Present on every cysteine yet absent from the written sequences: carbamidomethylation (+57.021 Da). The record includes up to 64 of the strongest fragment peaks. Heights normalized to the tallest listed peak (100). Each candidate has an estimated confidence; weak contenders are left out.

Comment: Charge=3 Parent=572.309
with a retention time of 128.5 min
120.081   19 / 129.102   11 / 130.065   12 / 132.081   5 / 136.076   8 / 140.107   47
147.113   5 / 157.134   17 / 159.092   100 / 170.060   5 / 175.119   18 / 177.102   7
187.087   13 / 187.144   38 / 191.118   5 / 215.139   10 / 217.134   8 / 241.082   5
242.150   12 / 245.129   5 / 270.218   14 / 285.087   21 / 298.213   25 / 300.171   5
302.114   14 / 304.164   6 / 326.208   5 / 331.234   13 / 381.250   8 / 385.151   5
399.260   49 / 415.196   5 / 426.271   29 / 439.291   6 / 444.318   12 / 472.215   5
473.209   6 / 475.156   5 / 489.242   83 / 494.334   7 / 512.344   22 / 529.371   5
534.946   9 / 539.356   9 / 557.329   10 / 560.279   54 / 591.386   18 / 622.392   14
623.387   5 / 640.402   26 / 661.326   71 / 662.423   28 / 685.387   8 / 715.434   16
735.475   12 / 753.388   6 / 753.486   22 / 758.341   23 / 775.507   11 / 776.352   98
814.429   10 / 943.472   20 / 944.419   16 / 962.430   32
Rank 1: TIK(prop)LQIWDTAGQER
Match confidence: 0.90
Modifications: propionylation on K3
Calculated mass: 1713.9050 Da
Matched intensity: 68%
Cleavages seen: 11 of 13
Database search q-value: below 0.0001
Precursor neutral mass: 1713.905 Da
Stretches of unproven order: T1-I2, G11-Q12
Peak assignments: 175.119 -> y1; 304.164 -> y2; 489.242 -> y4; 560.279 -> y5; 661.326 -> y6; 776.352 -> y7; 962.430 -> y8; 215.139 -> b2; 399.260 -> b3; 512.344 -> b4; 640.402 -> b5; 753.486 -> b6; 415.196 -> y3-NH3; 472.215 -> y4-NH3; 758.341 -> y7-H2O; 944.419 -> y8-H2O; 473.209 -> y8-NH3(2+); 381.250 -> b3-H2O; 494.334 -> b4-H2O; 622.392 -> b5-H2O; 735.475 -> b6-H2O; 187.144 -> a2; 242.150 -> internal LQ; 270.218 -> internal IK(prop)-CO; 298.213 -> internal IK(prop); 300.171 -> internal IW; 302.114 -> internal WD; 426.271 -> internal K(prop)LQ; 539.356 -> internal IK(prop)LQ; 159.092 -> imm W

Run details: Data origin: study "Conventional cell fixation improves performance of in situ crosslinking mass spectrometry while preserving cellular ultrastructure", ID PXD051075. Organisms in this study: Escherichia coli and Homo sapiens. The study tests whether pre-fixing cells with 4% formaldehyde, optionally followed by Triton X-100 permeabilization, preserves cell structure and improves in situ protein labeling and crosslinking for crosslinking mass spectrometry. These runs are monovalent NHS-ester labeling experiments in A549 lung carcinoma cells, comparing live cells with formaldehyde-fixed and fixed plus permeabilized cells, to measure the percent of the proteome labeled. Proteins were proteolysed with trypsin. How were the spectra acquired? On Orbitrap Eclipse, using HCD.